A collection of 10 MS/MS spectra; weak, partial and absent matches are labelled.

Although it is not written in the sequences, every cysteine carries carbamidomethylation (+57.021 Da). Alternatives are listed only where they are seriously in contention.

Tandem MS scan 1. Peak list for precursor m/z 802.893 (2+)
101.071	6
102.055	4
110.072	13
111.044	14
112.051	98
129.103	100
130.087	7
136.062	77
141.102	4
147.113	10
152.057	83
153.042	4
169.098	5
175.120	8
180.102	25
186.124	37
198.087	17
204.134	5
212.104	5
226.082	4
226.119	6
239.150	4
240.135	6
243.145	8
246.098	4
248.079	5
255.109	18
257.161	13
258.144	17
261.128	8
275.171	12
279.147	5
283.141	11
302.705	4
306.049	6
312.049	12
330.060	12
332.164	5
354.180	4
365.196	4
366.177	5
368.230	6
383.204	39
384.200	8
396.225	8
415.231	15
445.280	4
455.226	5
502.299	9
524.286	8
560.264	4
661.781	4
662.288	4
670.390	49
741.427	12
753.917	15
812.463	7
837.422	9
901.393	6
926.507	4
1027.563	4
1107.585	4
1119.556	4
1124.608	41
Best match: S(ph)AGGKPTNAAPAGGIQK [secure]
Molecular formula: C64H110N21O25P
Calculated monoisotopic mass: 1603.7719 Da
Bond coverage: 10 of 16
Source protein: RNA binding domain-containing protein (NCU01793, Q1K554)
Residues: 31-47
Marked peaks:
imm Q 101.07
y1-H2O 129.10
y1-NH3 130.09
y1 147.11
b3-H3PO4 198.09
int(PAG) 226.12
int(AAP) 240.14
int(GGK) 243.15
b4-H3PO4 255.11
y2-H2O 257.16
y2-NH3 258.14
y2 275.17
int(PAGG) 283.14
int(NAAP) 354.18
b5-H3PO4 383.20
int(PAGGI) 396.23
y4 445.28
int(PTNAA) 455.23
y5 502.30
int(PAGGIQ) 524.29
y7 670.39
y8 741.43
y9 812.46
b10-H3PO4 837.42
y10 926.51
y11 1027.56
y12-NH3 1107.59
b14-H3PO4 1119.56
y12 1124.61

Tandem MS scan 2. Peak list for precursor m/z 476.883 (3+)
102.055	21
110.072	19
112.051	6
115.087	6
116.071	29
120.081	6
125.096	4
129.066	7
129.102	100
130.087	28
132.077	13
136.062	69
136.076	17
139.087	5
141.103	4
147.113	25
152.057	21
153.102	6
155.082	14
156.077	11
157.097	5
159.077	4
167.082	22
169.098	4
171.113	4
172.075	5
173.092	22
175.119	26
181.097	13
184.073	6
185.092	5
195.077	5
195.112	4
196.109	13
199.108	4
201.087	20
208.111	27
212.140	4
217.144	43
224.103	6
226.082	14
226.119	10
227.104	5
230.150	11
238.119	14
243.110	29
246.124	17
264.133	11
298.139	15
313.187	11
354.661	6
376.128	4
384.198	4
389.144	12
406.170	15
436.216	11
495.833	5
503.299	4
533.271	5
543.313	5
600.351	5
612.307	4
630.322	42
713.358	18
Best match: AETSTKT(ph)PPSSSR [probable] or AETS(ph)TKTPPSSSR [outside chance]
The fragments leave the site open.
Molecular formula: C54H94N17O26P
Calculated monoisotopic mass: 1427.6294 Da
Bond coverage: 6 of 12
Source protein: Peroxin (pex19, Q1K773)
Residues: 131-143
Marked peaks, assuming the first:
imm E 102.06
a2 173.09
y1 175.12
b2 201.09
y7 2+ 406.17
y4 436.22
y5 533.27
y6-H2O 612.31
y6 630.32
y7-H3PO4 713.36

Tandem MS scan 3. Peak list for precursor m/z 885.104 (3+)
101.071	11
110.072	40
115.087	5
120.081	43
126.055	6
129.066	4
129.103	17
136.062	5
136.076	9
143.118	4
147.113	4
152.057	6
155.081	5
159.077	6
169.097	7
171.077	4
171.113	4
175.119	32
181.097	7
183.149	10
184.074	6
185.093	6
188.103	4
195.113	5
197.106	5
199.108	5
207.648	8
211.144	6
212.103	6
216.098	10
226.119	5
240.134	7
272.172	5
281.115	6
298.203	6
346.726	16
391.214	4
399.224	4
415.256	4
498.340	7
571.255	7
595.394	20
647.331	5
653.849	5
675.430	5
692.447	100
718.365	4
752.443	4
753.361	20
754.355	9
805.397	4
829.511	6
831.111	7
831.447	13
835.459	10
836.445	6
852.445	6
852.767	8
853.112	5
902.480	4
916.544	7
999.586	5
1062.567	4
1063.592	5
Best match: DANGGRIS(ph)PTLAQQTM(ox)SHPPPLLR [uncertain] or DANGGRISPTLAQQT(ph)M(ox)SHPPPLLR [outside chance] or DANGGRISPT(ph)LAQQTM(ox)SHPPPLLR [outside chance]
The fragments leave the site open.
Source protein: WD repeat protein (NCU06039, Q7S4E6)
Residues: 439-462
Marked peaks, assuming the first:
imm Q 101.07
imm H 110.07
a2 159.08
int(PT-CO) 171.11
y1 175.12
int(PT-H2O) 181.10
int(PL-CO) 183.15
int(PP) 195.11
int(PT) 199.11
int(PL) 211.14
y5 2+ 298.20
y6 2+ 346.73
y7 2+ 415.26
y4 498.34
b6 571.26
y5 595.39
y6-NH3 675.43
y6 692.45
b8-H3PO4 753.36
y7 829.51
precursor-H3PO4 3+ 852.45
y8 916.54
y9 1063.59

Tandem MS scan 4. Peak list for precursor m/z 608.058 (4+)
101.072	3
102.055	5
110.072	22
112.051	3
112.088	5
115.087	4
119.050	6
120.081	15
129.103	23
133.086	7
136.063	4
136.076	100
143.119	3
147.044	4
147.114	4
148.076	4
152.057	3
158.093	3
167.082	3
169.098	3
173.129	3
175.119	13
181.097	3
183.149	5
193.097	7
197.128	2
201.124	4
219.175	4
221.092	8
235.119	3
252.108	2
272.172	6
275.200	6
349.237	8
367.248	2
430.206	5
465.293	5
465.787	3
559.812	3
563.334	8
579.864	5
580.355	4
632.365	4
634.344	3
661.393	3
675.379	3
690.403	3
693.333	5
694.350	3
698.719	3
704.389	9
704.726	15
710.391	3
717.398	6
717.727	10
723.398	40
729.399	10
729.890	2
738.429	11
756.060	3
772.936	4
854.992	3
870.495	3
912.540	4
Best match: YGSERPPS(ph)PGYTKPIRPPPPR [probable]
Molecular formula: C107H166N31O32P
Calculated monoisotopic mass: 2428.2053 Da
Bond coverage: 9 of 20
Source protein: Uncharacterized protein (NCU06515, Q7S878)
Residues: 248-268
Marked peaks:
imm E 102.06
imm R-NH3 112.09
imm Y 136.08
y1-NH3 158.09
y1 175.12
a2 193.10
b2 221.09
y2 272.17
int(PIR) 367.25
int(GSER) 430.21
y8 2+ 465.29
y5 563.33
y10 2+ 579.86
y11 2+ 661.39
y13 2+ 738.43
y20 3+ 756.06
y14-H3PO4 2+ 772.94
y8-NH3 912.54

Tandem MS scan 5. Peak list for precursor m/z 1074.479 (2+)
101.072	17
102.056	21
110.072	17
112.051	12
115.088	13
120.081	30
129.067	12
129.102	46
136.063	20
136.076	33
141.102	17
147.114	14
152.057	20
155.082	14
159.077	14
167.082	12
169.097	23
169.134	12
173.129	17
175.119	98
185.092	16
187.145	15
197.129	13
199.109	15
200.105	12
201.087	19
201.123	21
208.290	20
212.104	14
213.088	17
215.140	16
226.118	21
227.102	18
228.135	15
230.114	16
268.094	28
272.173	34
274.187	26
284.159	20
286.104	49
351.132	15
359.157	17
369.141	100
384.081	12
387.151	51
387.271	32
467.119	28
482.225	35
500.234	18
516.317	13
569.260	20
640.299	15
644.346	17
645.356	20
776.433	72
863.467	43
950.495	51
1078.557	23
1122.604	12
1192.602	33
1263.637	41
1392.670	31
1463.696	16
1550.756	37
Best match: SS(ph)ETLSAEANQSSPYELVR [uncertain] or S(ph)SETLSAEANQSSPYELVR [uncertain]
The fragments leave the site open.
Source protein: Chitin synthase activator (NCU09322, V5IRJ9)
Residues: 427-445
Marked peaks, assuming the first:
imm Q 101.07
imm E 102.06
imm Y 136.08
int(SA) 159.08
int(SP-H2O) 167.08
int(LS-CO) 173.13
y1 175.12
int(SP) 185.09
int(TL-CO) 187.15
int(TL-H2O) 197.13
int(AE) 201.09
int(LS) 201.12
int(TL) 215.14
y2 274.19
b3-H3PO4 286.10
int(SAEA) 359.16
b3 384.08
b4-H3PO4 387.15
y3 387.27
b4-H2O 467.12
b5-H3PO4 500.23
y4 516.32
y6 776.43
y7 863.47
y8 950.50
y9 1078.56
y10 1192.60
y11 1263.64
y12 1392.67
y13 1463.70
y14 1550.76

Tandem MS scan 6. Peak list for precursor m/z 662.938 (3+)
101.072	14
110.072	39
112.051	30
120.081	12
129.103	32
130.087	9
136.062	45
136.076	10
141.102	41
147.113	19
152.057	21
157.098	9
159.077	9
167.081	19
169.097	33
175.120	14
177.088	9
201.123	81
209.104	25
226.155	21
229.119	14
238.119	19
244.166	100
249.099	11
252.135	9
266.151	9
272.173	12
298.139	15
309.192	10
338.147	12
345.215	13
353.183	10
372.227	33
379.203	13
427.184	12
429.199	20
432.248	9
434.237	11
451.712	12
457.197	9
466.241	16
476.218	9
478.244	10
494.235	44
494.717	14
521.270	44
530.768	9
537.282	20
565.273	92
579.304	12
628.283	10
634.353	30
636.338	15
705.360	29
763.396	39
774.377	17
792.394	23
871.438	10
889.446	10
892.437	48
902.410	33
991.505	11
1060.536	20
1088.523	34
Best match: DIQHAPGS(ph)NPSS(ph)GFSTPK [probable] or DIQHAPGS(ph)NPS(ph)SGFSTPK [outside chance]
The fragments leave the site open.
Molecular formula: C78H121N23O34P2
Calculated monoisotopic mass: 1985.7922 Da
Bond coverage: 9 of 17
Source protein: Aha1 domain-containing protein (NCU04087, Q7RWM2)
Residues: 147-164
Marked peaks, assuming the first:
imm Q 101.07
imm H 110.07
imm F 120.08
y1-H2O 129.10
y1-NH3 130.09
int(AP-CO) 141.10
y1 147.11
int(AP) 169.10
a2 201.12
int(HA) 209.10
y2-H2O 226.16
b2 229.12
y2 244.17
y3 345.22
y7-H3PO4 2+ 353.18
y4 432.25
b9-H3PO4 2+ 451.71
a4 466.24
b4-H2O 476.22
b4 494.24
a5 537.28
b5 565.27
y5 579.30
y6 636.34
y7-H3PO4 705.36
y8-H3PO4 792.39
y9-H3PO4 889.45
b9-H3PO4 902.41

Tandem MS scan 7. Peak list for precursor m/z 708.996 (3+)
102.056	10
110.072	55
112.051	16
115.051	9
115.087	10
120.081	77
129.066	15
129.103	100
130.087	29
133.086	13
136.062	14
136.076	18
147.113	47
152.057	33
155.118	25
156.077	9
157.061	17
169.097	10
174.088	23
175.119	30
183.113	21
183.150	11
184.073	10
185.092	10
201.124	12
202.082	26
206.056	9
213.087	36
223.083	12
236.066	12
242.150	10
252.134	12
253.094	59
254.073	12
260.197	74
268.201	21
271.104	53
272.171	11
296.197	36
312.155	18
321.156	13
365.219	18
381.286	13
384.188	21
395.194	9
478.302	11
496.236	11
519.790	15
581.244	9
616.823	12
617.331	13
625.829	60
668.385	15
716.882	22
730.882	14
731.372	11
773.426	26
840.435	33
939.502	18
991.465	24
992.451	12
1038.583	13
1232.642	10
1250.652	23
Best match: NSS(ph)LLS(ph)LPDVVGDRHDLK [probable] or NS(ph)SLLS(ph)LPDVVGDRHDLK [outside chance]
The fragments leave the site open.
Molecular formula: C84H143N25O35P2
Calculated monoisotopic mass: 2123.9654 Da
Bond coverage: 8 of 17
Source protein: alpha-1,3-glucan synthase (NCU08132, Q7S4J9)
Residues: 1789-1806
Marked peaks, assuming the first:
imm H 110.07
y1-H2O 129.10
y1-NH3 130.09
y1 147.11
a2 174.09
b2-H2O 184.07
int(PD-CO) 185.09
b2 202.08
int(PD) 213.09
int(HD) 253.09
y2 260.20
b3-H3PO4 271.10
int(PDV) 312.16
b4-H3PO4 384.19
y9 2+ 519.79
y11-H2O 2+ 616.82
y11 2+ 625.83
y5 668.39
y13-H3PO4 2+ 716.88
y14-H3PO4 2+ 773.43
y7 840.44
y8 939.50
y11-H2O 1232.64
y11 1250.65

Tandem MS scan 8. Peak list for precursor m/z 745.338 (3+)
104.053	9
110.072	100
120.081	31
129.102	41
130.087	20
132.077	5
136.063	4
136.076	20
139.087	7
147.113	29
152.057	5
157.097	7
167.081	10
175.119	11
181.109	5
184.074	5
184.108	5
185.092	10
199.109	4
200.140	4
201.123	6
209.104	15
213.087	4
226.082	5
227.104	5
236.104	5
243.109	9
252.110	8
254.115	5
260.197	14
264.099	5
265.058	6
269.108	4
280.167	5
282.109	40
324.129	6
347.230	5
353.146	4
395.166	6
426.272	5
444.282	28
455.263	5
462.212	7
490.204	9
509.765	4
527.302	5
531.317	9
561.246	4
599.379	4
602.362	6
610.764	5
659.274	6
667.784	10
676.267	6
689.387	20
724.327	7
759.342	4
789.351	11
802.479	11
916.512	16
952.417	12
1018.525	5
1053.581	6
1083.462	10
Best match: S(ph)PDAHADLYMHNLSASPSLK [secure]
Molecular formula: C93H145N26O34PS
Calculated monoisotopic mass: 2232.9875 Da
Bond coverage: 11 of 19
Source protein: HAD-superfamily hydrolase (cut-1, V5IM63)
Residues: 86-105
Marked peaks:
imm M 104.05
imm H 110.07
y1-H2O 129.10
y1-NH3 130.09
imm Y 136.08
y1 147.11
int(SP-CO) 157.10
b2-H3PO4 167.08
int(AH-CO) 181.11
int(SP) 185.09
int(LS) 201.12
int(AH) 209.10
int(PD) 213.09
int(HN) 252.11
y2 260.20
b2 265.06
int(MH) 269.11
b3-H3PO4 282.11
int(DAH) 324.13
y3 347.23
b4-H3PO4 353.15
int(DAHA) 395.17
y4-H2O 426.27
y4 444.28
b5-H3PO4 490.20
y5 531.32
b6-H3PO4 561.25
y6 602.36
b11-H3PO4 2+ 610.76
b12-H3PO4 2+ 667.78
b7-H3PO4 676.27
y7 689.39
b13-H3PO4 2+ 724.33
b8-H3PO4 789.35
y8 802.48
y9 916.51
b9-H3PO4 952.42
y10 1053.58
b10-H3PO4 1083.46

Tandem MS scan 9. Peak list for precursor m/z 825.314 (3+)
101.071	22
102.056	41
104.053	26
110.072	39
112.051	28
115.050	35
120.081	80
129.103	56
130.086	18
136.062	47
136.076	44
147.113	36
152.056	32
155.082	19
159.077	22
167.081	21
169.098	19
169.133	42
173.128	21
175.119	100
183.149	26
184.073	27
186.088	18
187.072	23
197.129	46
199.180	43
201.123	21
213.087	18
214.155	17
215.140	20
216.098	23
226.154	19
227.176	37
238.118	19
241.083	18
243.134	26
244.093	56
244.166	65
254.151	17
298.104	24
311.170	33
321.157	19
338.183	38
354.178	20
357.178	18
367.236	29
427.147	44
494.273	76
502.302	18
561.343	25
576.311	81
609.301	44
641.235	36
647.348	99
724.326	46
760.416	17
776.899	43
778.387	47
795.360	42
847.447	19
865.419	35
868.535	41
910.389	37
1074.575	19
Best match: GGELYDAFAGGS(ph)DDEDADDGVYR [favoured] or GGELY(ph)DAFAGGSDDEDADDGVYR [outside chance]
The fragments leave the site open.
Source protein: Kex2 (NCU03219, V5IPW5)
Residues: 788-810
Marked peaks, assuming the first:
imm E 102.06
b2 115.05
imm F 120.08
imm Y 136.08
y1 175.12
int(AGG) 186.09
a3 216.10
b3 244.09
y2-NH3 321.16
y2 338.18
b4 357.18
y4 494.27
y5 609.30
y6 724.33
y7 795.36
y8 910.39

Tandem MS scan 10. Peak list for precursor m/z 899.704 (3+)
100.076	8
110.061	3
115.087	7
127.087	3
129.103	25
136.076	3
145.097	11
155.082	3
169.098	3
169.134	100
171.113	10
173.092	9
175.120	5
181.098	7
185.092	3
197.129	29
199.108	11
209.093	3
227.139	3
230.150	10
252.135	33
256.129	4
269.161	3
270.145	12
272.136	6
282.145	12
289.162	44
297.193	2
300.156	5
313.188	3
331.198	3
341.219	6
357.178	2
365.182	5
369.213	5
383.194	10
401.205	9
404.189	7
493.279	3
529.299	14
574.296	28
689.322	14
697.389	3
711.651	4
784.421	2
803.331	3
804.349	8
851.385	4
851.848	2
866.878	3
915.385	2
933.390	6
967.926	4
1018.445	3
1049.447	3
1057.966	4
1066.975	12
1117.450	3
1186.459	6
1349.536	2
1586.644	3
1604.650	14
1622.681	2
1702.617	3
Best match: ATPVPTTTKPAS(ph)YSS(ph)DEDDGIDNR [outside chance] or ATPVPTTTKPASYS(ph)S(ph)DEDDGIDNR [outside chance] or ATPVPTTTKPAS(ph)YS(ph)SDEDDGIDNR [outside chance] or ATPVPT(ph)TTKPASYSS(ph)DEDDGIDNR [outside chance]
The fragments leave the site open.
Marked peaks, assuming the first:
imm Y 136.08
a2 145.10
b2-H2O 155.08
b2 173.09
y1 175.12
b3-H2O 252.14
b3 270.15
y2-NH3 272.14
int(PTT-H2O) 282.15
y2 289.16
int(KPA) 297.19
int(PTT) 300.16
int(TTK-H2O) 313.19
int(TTK) 331.20
a4 341.22
b4 369.21
int(PTTT) 401.21
y3 404.19
int(PTTTK) 529.30
y5 574.30
y6 689.32
y7 804.35
y8-H2O 915.39
y8 933.39
y10-H3PO4 1117.45
y15-H3PO4 1702.62

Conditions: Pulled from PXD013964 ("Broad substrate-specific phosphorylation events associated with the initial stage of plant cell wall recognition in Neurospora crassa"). Derived from Neurospora crassa. Digest: trypsin. Note that the instrument was Q Exactive.